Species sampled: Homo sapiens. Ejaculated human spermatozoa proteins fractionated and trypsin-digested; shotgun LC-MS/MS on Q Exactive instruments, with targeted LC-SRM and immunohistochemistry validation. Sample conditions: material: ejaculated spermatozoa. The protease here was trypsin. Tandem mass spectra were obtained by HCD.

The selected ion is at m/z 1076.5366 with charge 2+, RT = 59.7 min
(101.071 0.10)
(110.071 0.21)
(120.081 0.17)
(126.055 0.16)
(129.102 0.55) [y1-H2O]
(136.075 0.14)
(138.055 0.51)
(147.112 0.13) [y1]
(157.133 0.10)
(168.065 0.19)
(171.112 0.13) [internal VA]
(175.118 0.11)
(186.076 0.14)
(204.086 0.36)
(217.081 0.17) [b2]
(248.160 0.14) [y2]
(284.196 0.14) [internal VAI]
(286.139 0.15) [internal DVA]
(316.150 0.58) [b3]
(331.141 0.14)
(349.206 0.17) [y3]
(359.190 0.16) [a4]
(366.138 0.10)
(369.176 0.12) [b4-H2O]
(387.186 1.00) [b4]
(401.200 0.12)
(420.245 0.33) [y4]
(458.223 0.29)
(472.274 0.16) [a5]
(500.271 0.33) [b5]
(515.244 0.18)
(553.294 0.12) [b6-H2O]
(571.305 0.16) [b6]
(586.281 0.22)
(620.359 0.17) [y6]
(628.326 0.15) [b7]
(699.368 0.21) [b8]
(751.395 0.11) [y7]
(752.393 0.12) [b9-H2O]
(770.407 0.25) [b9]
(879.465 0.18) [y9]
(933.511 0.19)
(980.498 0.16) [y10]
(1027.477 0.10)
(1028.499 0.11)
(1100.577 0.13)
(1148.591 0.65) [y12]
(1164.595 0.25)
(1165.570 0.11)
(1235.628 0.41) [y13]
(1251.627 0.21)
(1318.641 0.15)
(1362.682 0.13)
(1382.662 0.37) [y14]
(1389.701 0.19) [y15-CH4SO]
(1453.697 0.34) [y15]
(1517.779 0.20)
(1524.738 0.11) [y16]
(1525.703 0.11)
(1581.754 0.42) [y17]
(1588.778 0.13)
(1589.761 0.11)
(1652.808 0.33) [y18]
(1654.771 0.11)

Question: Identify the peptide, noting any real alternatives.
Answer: TDVAIAGAAM[Oxidation]SPATGAMSIATTK
Probability correct: 0.99

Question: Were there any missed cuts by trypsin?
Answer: It has none.

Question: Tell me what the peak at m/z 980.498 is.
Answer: The identity of the m/z 980.498 peak is y10: the last 10 residues (TGAMSIATTK), charge 1+.